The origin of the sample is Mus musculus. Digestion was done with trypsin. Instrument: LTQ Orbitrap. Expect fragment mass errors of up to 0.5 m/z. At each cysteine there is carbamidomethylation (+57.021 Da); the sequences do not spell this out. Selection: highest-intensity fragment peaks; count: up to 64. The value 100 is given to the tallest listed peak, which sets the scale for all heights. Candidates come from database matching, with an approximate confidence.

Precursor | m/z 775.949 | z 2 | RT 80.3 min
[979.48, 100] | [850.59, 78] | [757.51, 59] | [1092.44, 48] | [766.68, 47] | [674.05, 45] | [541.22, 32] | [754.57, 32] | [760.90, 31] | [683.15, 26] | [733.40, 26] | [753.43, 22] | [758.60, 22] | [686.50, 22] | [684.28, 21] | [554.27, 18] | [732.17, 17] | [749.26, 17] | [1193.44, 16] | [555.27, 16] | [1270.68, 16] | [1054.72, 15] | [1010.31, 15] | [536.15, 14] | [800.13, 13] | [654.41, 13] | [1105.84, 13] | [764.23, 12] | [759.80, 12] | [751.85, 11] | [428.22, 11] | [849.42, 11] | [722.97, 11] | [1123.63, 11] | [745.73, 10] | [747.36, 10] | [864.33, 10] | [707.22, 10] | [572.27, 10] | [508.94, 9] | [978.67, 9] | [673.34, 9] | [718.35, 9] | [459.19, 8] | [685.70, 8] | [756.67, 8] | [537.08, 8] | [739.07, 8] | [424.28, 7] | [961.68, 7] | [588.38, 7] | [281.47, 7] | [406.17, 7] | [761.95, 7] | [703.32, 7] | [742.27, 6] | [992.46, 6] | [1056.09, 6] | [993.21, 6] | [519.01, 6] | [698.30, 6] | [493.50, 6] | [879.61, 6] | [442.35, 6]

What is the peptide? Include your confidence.
SVGNTIEPVILFQK[+6.0201]
Certainty: secure, 99%

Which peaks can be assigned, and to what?
428.22 [y3]; 459.19 [b5]; 541.22 [y4]; 554.27 [b6-H2O]; 572.27 [b6]; 588.38 [y10-H2O++]; 654.41 [y5]; 683.15 [b7-H2O or y12++]; 753.43 [y6]; 766.68 [precursor-H2O++]; 850.59 [y7]; 979.48 [y8]; 992.46 [b10-H2O]; 1010.31 [b10]; 1092.44 [y9]; 1123.63 [b11]; 1193.44 [y10]; 1270.68 [b12]

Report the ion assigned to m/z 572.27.
The identity of the m/z 572.27 peak is b6: the first 6 residues (SVGNTI), charge 1+.

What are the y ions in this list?
y3, y4, y5, y6, y7, y8, y9 and y10.

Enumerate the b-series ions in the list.
b5, b6, b10, b11 and b12.